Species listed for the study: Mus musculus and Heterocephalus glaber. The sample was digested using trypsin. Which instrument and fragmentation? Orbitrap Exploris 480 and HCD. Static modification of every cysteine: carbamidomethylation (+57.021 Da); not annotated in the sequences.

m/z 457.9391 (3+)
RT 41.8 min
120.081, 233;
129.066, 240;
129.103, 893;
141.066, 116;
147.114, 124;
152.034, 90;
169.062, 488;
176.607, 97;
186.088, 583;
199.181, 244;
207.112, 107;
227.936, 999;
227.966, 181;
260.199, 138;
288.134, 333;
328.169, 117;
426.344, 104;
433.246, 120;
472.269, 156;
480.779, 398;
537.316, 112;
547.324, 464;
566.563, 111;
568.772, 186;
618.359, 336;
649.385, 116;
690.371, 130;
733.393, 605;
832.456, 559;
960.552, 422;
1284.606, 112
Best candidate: GQIIKVDAPW[Trp->Kynurenin]IK (confidence 90%)
Modifications: oxidation to kynurenine on W10
Elemental formula: C64H106N16O17
Calculated monoisotopic mass: 1370.7922 Da
Explained intensity: 66%
Bond coverage: 9 of 11
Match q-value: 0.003
Species: Heterocephalus glaber
Neutral mass: 1370.795 Da
Labelled peaks:
147.114  y1
260.199  y2
547.324  y4
618.359  y5
733.393  y6
832.456  y7
960.552  y8
480.779  y8++
537.316  y9++
186.088  b2
129.103  y1-H2O
433.246  y3-NH3
472.269  y8-NH3++
649.385  y11-NH3++
169.062  b2-NH3
288.134  internal-PW[Trp->Kynurenin]